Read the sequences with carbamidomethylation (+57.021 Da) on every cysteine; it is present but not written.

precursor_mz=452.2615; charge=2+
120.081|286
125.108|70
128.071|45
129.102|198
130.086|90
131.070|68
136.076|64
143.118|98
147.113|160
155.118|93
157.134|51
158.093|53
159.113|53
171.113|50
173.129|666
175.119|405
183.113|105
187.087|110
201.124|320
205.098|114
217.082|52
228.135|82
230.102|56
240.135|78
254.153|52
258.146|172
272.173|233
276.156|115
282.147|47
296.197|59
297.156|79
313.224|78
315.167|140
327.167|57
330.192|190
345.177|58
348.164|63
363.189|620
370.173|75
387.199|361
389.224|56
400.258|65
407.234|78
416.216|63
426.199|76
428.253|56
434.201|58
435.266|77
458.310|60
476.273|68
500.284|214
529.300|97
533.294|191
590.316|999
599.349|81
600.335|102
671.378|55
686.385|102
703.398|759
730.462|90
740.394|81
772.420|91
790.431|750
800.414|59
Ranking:
#1 LSLGGISEK (0.99)
Monoisotopic mass: 902.5073 Da
Error: +1.3 ppm
Backbone bonds with an ion: 8 of 8
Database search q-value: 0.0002
Organism: Mycobacterium tuberculosis
Interpreted peaks: y6 (590.316), y7 (703.398), y8 (790.431), a2 (173.129), y3 (363.189), b2 (201.124), y1-H2O (129.102), y5 (533.294), y2-H2O (258.146), y1 (147.113), internal SLGG (315.167), y2 (276.156), b2-H2O (183.113), internal LG-CO (143.118), y8-H2O (772.420), y1-NH3 (130.086), internal LGG (228.135), y4 (476.273), a5 (400.258), b3-H2O (296.197), y3-H2O (345.177), b5 (428.253), internal SE (217.082), internal LG (171.113)
Apparently also in the isolation window: KSEALAASVLPDR [z=3] - y1 (175.119), y3 (387.199), b4 (416.216), y4 (500.284), b5 (529.300), y5 (599.349), b6 (600.335), b7 (671.378), y6 (686.385)

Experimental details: Material from Mycobacterium tuberculosis H37Rv was analysed. Proteins were cut into peptides with trypsin. Instrument for these spectra: Orbitrap Eclipse.